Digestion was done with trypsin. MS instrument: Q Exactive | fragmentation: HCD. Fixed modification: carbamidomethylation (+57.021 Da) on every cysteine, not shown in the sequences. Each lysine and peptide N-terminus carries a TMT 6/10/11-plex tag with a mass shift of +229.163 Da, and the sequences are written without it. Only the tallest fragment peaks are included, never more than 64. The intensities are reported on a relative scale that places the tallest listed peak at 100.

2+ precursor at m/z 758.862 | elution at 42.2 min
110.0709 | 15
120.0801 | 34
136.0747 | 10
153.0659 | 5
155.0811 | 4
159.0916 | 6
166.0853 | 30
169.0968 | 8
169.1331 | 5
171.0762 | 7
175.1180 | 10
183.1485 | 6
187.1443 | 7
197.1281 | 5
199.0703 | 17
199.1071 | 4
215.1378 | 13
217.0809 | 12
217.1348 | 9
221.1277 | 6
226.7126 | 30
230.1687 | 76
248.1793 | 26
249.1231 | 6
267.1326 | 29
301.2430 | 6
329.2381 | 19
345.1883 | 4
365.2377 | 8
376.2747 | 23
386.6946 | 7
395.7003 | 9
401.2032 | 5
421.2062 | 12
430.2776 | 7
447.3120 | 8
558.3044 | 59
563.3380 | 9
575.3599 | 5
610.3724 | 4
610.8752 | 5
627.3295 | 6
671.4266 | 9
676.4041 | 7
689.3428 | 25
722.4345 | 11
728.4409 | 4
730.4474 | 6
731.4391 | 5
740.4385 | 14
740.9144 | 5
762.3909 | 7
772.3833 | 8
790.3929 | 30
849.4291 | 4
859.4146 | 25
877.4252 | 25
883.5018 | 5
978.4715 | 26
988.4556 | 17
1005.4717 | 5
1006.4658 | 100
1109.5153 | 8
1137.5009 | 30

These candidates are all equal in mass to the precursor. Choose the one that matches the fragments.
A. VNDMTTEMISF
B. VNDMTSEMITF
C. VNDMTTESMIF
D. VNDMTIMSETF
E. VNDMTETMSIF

B, which is VNDMTSEMITF. Matched b and y fragment ions: 5 for A, 9 for B, 5 for C, 6 for D and 5 for E.

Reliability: confident
Annotation:
  1006.4658 b7
  230.1687 cleaved tag
  558.3044 b3
  120.0801 immonium F
  1137.5009 b8
  166.0853 y1
  790.3929 b5
  267.1326 y2
  978.4715 a7
  859.4146 b6-H2O
  689.3428 b4
  877.4252 b6
  329.2381 b1
  199.0703 internal-SE-H2O
  988.4556 b7-H2O
  215.1378 internal-IT
  217.0809 internal-SE
  1109.5153 a8
  772.3833 b5-H2O
  187.1443 internal-IT-CO
  762.3909 a5
  249.1231 y2-H2O
  301.2430 a1
  197.1281 internal-IT-H2O
  849.4291 a6